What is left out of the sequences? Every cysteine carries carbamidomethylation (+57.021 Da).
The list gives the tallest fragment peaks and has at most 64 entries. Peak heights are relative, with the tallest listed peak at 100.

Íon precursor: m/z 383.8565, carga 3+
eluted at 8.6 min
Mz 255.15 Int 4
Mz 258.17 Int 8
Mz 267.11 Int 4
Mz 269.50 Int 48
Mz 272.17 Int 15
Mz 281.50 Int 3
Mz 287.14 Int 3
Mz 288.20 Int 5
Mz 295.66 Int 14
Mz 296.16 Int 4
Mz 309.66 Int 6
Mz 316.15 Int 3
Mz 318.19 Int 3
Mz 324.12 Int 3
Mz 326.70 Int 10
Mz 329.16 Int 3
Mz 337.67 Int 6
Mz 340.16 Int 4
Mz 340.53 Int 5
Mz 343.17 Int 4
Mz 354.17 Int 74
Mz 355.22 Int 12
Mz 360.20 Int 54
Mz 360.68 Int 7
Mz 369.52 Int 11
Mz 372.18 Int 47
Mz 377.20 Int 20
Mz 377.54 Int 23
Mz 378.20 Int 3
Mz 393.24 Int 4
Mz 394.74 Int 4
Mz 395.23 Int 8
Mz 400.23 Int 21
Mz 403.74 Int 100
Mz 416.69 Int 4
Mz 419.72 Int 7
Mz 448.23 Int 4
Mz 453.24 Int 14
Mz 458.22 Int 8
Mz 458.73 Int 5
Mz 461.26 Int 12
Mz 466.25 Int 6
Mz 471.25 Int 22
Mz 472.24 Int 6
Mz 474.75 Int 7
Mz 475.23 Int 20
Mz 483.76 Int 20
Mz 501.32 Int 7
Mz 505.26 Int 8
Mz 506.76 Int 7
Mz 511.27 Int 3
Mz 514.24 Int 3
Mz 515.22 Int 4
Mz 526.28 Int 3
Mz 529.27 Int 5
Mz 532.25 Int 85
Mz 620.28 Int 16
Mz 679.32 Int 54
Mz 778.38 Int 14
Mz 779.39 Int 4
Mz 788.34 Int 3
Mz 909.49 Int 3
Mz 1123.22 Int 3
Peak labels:
360.20: y3
475.23: y4
532.25: y5
679.32: y6
340.16: y6²⁺
458.22: y8²⁺
506.76: y9²⁺
372.18: b3
471.25: b4
309.66: b5²⁺
343.17: y3-NH3
514.24: y5-H2O
515.22: y5-NH3
354.17: b3-H2O
453.24: b4-H2O
Proposed peptide: HPHVFGDGQR
Certainty: 0.99
Theoretical neutral mass: 1148.5475 Da
Mass error: +0.1 ppm
Intensity explained: 45%
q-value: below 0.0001
Protein: Nucleoside triphosphate pyrophosphohydrolase (mazG, A0A7Y4IG48)
Residues: 107-116
Taxon: Myxococcus xanthus
Order not fixed by the main ion series: G8-R10

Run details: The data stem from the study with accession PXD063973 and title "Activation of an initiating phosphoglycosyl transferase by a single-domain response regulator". The sample comes from Myxococcus xanthus DK 1622. Experimental condition: strain: DK1622 background; material: cells. The digest was prepared with trypsin. Measured on Orbitrap Exploris 480 (HCD).